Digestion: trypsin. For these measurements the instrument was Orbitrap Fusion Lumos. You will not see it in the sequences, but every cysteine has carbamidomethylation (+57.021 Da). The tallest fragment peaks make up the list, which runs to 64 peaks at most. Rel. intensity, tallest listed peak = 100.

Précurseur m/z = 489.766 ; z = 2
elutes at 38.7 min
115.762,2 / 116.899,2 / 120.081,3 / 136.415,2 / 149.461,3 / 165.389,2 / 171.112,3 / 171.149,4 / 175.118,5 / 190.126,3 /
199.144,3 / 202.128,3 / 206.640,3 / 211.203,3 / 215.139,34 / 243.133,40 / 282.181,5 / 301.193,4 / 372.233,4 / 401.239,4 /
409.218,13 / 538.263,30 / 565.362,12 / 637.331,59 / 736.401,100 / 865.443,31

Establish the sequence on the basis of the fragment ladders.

The precursor's neutral mass is 977.517 Da, given m/z 489.766 and charge 2+.

y ladder from the C-terminus, baseline water + proton = 19.018:
y1 175.118: +156.100 = R
y3 409.218: +234.100 = a gap that fits A + Y, or F + S, or H + P (order open)
y4 538.263: +129.045 = E
y5 637.331: +99.068 = V
y6 736.401: +99.070 = V
y7 865.443: +129.042 = E
From the end of the y ladder to the whole peptide (MH+): 113.08 = L/I

Putting the steps together: LEVVE(234.100 Da)R. This is not a full sequence. Each L may be isoleucine.

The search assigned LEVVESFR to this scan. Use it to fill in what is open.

- SF: calculated 234.100, observed 234.100
Calculated mass 977.518 Da; observed 977.517 Da.

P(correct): 0.99
Peak labels:
- 120.081: imm. F
- 171.149: int VV-CO
- 175.118: y1+
- 199.144: int VV
- 215.139: a2+
- 243.133: b2+
- 409.218: y3+
- 538.263: y4+
- 637.331: y5+
- 736.401: y6+
- 865.443: y7+